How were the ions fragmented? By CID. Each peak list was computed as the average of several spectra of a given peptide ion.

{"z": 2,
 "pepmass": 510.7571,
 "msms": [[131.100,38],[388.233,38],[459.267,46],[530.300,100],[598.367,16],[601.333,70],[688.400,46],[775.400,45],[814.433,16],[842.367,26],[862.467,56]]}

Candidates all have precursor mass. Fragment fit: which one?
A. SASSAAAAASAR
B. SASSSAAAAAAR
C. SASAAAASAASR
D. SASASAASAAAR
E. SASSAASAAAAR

Option B: SASSSAAAAAAR. Per candidate, the matched b and y ions number 3 for A, 7 for B, 2 for C, 3 for D and 5 for E.

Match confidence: 99%
Ion assignments: 388.233 y4 | 459.267 y5 | 530.300 y6 | 601.333 y7 | 688.400 y8 | 775.400 y9 | 862.467 y10